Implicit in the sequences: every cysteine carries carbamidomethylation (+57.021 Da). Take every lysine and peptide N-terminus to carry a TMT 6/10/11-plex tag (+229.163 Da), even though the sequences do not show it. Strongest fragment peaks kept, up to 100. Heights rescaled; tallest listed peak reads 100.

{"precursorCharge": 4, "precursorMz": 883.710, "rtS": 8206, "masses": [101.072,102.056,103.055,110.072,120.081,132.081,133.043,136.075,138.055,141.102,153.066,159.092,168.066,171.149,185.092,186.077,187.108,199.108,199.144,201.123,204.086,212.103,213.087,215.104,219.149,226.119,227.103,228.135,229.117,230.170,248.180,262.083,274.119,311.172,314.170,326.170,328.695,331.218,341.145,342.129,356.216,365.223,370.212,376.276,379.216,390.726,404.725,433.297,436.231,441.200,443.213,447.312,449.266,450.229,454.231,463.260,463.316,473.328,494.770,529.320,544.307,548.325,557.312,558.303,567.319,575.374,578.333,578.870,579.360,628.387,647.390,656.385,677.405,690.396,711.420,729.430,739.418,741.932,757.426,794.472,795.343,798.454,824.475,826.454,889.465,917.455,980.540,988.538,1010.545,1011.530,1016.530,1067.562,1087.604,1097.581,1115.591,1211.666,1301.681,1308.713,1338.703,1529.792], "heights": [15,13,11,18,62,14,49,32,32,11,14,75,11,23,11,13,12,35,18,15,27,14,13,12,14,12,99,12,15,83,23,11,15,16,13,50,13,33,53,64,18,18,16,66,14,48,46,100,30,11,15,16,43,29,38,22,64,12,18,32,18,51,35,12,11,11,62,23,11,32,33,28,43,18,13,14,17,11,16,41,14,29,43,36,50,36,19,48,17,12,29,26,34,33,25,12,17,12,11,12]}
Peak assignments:
101.072  Imm-Q
102.056  Imm-E
120.081  Imm-F
133.043  Imm-C(cam)
159.092  Imm-W
230.170  cleaved tag
314.170  int VVD
326.170  int PEV
331.218  b1
342.129  int DPE
376.276  y1
433.297  y2
441.200  int DLDP
443.213  int VDLD
454.231  int PEVQ
529.320  a3
548.325  y3
557.312  b3
628.387  a4
647.390  y4
656.385  b4
729.430  a5
739.418  b5-H2O
757.426  b5
794.472  y5
889.465  a6
917.455  b6
980.540  y6
988.538  a7
1016.530  b7
1067.562  y7
1087.604  a8
1097.581  b8-H2O
1115.591  b8
1308.713  y9
Assignment: TPEVTCVVVDLDPEDPEVQISWFVDGK, 0.99
Formula: C153[13C]8H249N33[15N]2O51S; Observed mass: 3530.811 Da; Order taken from the database: P2-E3, V9-V18, Q19-I20

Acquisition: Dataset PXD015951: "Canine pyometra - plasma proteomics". Sample: Canis lupus familiaris. Sample conditions: material: blood plasma. Protease for the digest: trypsin. Spectra were acquired on Q Exactive Plus.